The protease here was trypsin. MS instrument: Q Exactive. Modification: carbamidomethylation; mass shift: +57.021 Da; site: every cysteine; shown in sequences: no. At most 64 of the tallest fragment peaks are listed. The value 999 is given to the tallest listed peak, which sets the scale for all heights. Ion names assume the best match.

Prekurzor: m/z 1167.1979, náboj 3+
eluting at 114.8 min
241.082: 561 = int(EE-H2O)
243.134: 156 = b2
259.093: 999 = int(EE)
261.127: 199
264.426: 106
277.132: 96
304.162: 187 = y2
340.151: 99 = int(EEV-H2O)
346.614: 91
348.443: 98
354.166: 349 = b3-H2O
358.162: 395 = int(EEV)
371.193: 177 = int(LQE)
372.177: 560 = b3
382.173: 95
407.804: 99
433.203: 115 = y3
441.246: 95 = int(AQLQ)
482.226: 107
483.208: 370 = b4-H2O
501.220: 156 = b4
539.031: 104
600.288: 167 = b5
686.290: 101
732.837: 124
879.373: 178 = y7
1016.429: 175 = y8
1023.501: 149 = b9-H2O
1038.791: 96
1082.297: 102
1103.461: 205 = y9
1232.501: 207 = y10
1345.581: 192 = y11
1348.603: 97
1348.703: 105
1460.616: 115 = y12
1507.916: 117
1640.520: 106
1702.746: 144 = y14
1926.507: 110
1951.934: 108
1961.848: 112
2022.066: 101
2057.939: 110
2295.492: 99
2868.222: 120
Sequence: EIEEVEAQLQELEQELEDLESHSEETEER
Estimated confidence: 90%
Other contenders: -
PTMs: none
Share of listed intensity explained: 69%
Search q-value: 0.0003
Neutral mass: 3498.572 Da
Order taken from the database: E1-I2, E6-E15, L16-E17, S23-T26, E28-R29